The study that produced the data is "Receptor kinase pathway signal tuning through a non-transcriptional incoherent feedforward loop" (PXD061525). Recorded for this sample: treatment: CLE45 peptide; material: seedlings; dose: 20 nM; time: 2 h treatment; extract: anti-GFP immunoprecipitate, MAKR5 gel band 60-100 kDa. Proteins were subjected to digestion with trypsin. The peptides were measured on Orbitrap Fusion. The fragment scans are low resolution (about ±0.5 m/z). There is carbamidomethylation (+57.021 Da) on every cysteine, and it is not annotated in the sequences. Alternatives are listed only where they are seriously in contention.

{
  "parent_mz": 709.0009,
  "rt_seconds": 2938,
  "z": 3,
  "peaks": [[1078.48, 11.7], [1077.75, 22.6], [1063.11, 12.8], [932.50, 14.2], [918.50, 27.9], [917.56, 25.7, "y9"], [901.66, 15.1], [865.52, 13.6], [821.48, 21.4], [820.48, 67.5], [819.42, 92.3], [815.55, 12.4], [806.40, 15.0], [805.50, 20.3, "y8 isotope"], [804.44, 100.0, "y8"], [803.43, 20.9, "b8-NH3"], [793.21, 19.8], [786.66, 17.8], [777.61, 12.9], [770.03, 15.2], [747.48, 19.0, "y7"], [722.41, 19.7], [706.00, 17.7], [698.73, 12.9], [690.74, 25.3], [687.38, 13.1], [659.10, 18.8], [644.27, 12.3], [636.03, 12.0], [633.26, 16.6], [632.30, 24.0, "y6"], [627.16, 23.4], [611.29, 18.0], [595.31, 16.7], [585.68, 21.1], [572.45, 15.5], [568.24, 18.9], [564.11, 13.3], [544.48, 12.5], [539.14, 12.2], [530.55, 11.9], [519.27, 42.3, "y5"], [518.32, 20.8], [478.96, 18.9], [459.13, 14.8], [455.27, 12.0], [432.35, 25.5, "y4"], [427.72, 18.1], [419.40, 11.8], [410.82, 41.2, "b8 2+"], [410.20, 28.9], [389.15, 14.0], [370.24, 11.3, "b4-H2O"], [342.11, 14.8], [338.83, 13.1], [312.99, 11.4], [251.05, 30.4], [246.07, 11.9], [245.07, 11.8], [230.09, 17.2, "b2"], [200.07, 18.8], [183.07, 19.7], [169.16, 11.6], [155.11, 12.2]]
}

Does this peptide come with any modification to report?
No, there is none to report.

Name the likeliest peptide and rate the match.
  NDGTITFAQEMLGDLSGEAR [0.99]

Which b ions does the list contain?
b2 and b8.